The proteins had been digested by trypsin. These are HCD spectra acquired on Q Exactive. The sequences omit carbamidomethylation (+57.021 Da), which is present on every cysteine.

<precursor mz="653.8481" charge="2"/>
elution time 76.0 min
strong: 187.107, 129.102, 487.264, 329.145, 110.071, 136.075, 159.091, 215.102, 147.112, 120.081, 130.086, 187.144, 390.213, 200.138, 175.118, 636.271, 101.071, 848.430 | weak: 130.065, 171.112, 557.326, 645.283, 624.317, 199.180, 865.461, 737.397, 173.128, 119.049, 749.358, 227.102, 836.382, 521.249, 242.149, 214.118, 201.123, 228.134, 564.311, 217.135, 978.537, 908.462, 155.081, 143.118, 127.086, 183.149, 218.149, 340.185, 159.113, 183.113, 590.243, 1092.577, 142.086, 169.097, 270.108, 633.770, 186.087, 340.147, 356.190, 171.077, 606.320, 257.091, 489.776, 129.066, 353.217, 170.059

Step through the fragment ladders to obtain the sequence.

Precursor m/z 653.8481, charge 2+, neutral mass 1305.682 Da.

Start at 19.018 (water plus a proton) and follow the y series from the C-terminus:
y1 147.112: +128.094 = K
y3 390.213: +243.101 = a gap, perhaps D + Q, or E + N, or G + W
y4 487.264: +97.051 = P
y5 624.317: +137.053 = H
y6 737.397: +113.080 = L/I
y7 865.461: +128.064 = Q
y8 978.537: +113.076 = L/I
y9 1092.577: +114.040 = N
Beyond the last y ion, up to the whole peptide (MH+): 214.11 = a gap, perhaps D + V, or L/I + T

Starting from a proton (1.007), the b series reads from the N-terminus:
b2 215.102: +214.095 = a gap, perhaps D + V
b3 329.145: +114.043 = N

Putting the steps together: <214.095>NLQLHP<243.101>K. This is not a full sequence. Any L could be I.

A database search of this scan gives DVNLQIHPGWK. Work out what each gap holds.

214.095 = DV (calculated 214.095)
243.101 = GW (calculated 243.101)
The peptide's calculated mass is 1305.683 Da.

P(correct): 99%
Identified fragments:
* 147.112 = y1
* 390.213 = y3
* 487.264 = y4
* 624.317 = y5
* 737.397 = y6
* 865.461 = y7
* 978.537 = y8
* 489.776 = y8 2+
* 1092.577 = y9
* 215.102 = b2
* 329.145 = b3
* 129.102 = y1-H2O
* 130.086 = y1-NH3
* 848.430 = y7-NH3
* 187.107 = a2
* 127.086 = int(PG-CO)
* 155.081 = int(PG)
* 200.138 = int(NL-CO)
* 214.118 = int(VN)
* 228.134 = int(NL)
* 242.149 = int(LQ)
* 356.190 = int(NLQ)
* 101.071 = Q immonium
* 110.071 = H immonium
* 159.091 = W immonium